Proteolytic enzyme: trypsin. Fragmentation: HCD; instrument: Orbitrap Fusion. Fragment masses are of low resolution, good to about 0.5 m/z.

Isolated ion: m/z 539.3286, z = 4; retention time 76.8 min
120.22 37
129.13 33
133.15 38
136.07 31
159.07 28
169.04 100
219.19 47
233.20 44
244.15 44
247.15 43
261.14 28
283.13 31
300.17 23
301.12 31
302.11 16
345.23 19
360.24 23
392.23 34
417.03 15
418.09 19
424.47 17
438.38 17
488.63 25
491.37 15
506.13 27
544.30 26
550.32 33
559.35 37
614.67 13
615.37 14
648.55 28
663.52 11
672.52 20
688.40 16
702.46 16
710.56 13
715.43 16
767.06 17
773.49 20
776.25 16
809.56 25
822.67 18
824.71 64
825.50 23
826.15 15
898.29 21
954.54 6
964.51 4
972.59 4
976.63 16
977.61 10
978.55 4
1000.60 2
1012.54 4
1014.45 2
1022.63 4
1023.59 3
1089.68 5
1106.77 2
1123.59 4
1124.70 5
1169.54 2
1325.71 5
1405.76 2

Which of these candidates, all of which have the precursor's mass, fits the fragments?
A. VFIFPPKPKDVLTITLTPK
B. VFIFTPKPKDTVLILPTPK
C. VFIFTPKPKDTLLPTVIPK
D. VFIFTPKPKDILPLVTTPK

Chosen: A (VFIFPPKPKDVLTITLTPK).

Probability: 99%
Identified fragments:
120.22	immonium F
129.13	y1-H2O
219.19	a2
244.15	y2
247.15	b2
345.23	y3
360.24	b3
550.32	y15 3+
559.35	y5
615.37	y11 2+
663.52	y12 2+
672.52	y6
767.06	y14-H2O 2+
773.49	y7
776.25	y14 2+
824.71	y15 2+
898.29	y16 2+
954.54	y17 2+
1169.54	b10
1325.71	y12